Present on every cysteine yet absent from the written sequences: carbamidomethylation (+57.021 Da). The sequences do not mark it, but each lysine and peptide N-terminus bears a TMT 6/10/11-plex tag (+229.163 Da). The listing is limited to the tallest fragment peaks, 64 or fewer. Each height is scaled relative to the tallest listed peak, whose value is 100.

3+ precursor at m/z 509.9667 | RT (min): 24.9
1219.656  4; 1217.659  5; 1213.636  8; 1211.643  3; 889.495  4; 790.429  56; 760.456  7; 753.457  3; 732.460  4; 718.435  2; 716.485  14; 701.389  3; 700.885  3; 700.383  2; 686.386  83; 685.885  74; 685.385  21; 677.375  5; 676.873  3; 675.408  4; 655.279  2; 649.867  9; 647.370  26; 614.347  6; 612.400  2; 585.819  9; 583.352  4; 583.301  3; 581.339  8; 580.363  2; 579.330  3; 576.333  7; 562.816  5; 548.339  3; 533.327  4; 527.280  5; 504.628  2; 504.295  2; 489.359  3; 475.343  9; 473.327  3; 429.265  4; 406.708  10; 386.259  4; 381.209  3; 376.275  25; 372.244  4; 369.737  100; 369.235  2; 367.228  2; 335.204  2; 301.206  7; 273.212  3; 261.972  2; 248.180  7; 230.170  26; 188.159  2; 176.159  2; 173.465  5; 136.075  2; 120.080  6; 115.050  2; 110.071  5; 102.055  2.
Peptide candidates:
1. AAGFVDIQVK and a sodium ion in place of a proton (+21.982 Da), position not fixed by the fragments, 40%
Peak labels: 376.275 -> y1 +K, 475.343 -> y2 +V, 716.485 -> y4 +IQ, 614.347 -> y9 2+, 301.206 -> b1 +A, 372.244 -> b2 +A, 429.265 -> b3 +G, 576.333 -> b4 +F, 675.408 -> b5 +V, 273.212 -> a1, 548.339 -> a4, 504.295 -> parent-NH3 3+, 120.080 -> imm(F), 230.170 -> cleaved tag, 504.628 -> parent-NH3 3+ 13C

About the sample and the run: The sample is from Thermochaetoides thermophila. Sample details: strain: CGMCC 3.17990; material: mycelium; medium: CCM medium; time: 3 days growth; temperature: 30, 50 and 55 °C mixed in one TMT set; fraction: 12. The proteins underwent trypsin digestion. MS instrument: Q Exactive Plus | fragmentation: HCD.